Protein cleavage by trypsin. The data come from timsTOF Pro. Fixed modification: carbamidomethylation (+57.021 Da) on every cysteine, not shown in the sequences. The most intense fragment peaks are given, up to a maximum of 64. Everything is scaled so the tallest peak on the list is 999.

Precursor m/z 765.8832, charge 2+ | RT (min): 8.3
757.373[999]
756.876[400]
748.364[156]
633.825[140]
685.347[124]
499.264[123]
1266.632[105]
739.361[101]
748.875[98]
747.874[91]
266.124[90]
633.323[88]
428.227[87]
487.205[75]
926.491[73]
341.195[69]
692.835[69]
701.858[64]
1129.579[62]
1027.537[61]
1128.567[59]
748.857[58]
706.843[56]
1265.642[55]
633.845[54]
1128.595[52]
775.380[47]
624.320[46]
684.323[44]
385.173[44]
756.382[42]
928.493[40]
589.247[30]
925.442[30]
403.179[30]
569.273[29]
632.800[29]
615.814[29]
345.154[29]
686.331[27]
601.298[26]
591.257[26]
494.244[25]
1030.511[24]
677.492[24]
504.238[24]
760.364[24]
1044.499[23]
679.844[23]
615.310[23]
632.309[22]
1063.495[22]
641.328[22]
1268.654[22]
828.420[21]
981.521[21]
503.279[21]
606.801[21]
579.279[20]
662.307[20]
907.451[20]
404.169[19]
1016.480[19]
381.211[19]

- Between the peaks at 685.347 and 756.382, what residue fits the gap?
  Subtraction gives 71.035, which matches the residue mass of alanine (A) (71.037).

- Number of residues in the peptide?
  14 residues long.

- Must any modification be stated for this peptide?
  No reportable modification.

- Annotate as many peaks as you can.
  341.195 y3 +HGK, 428.227 y4 +S, 499.264 y5 +A, 685.347 y6 +W, 756.382 y7 +A, 926.491 y9 +GL, 1027.537 y10 +T, 1128.567 y11 +T, 1265.642 y12 +H, 633.323 y12 2+, 701.858 y13 2+ +H, 266.124 b2 +QH, 403.179 b3 +H, 504.238 b4 +T, 662.307 b6 +TG, 775.380 b7 +L, 692.835 b13 2+, 739.361 y7-NH3, 624.320 y12-H2O 2+, 385.173 b3-H2O, 487.205 b4-NH3, 828.420 b8-H2O, 684.323 b13-NH3 2+, 756.876 parent-H2O 2+, 757.373 parent-NH3 2+, 345.154 WAS internal, 1129.579 y11 iso1

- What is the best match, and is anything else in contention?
  QHHTTGLAWASHGK
P(correct): 99%
Next best: none

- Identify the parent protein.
  Adenylyl cyclase-associated protein (EDS130_LOCUS3959, A0A813RNM0, Adineta ricciae), residues 205 to 218 (shared; other genes: 2).